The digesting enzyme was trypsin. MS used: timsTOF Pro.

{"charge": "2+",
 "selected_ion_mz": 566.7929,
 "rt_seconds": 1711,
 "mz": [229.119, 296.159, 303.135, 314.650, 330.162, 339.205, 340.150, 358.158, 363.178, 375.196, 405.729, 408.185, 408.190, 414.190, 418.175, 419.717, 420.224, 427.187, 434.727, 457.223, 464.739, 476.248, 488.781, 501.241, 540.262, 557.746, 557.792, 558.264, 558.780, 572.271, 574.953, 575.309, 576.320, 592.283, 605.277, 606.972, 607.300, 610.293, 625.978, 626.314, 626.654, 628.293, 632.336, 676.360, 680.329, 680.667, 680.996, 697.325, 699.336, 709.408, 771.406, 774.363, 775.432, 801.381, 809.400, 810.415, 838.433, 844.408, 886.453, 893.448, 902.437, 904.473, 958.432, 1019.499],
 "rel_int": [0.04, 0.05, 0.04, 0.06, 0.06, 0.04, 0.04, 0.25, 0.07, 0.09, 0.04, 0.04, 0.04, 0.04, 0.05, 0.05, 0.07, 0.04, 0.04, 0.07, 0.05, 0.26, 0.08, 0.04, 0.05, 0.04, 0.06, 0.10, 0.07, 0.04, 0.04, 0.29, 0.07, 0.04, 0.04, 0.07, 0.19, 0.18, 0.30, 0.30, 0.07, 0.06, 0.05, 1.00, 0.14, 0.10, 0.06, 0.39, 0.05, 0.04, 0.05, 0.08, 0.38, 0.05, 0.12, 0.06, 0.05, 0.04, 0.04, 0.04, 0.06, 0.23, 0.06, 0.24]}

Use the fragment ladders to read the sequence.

The neutral mass calculated from the precursor m/z 566.7929 and charge 2+ is 1131.571 Da.

y ladder (C-terminus first), start = water + proton (19.018):
y? 375.196: +356.178 = a gap (residues unknown)
y? 476.248: +101.052 = T
y? 575.309: +99.061 = V
y? 676.360: +101.051 = T
y? 775.432: +99.072 = V
y? 904.473: +129.041 = E
y? 1019.499: +115.026 = D
Gap from the last y ion to MH+: 113.08 = L/I

From the N-terminus, the b series, with one proton (1.007) as its origin:
b2 229.119: +228.112 = possibly D + L/I, or E + V, or M + P
b3 358.158: +129.039 = E
b4 457.223: +99.065 = V

These singly charged ions give only part of the sequence: LDEVTVT<gap 356.178>. L stands for leucine or isoleucine, which have the same mass.

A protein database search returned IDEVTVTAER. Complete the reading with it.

AER weighs 356.181, for the gap of 356.178.
Calculated mass 1131.577 Da; observed 1131.571 Da.

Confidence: high, 99%
Peak assignments:
y3	375.20
y4	476.25
y5	575.31
y6	676.36
y7	775.43
y8	904.47
y9	1019.50
b2	229.12
b3	358.16
b4	457.22
y8-H2O	886.45
y9-H2O(2+)	501.24
b3-H2O	340.15
b5-H2O	540.26
a3	330.16
prec-H2O(2+)	557.79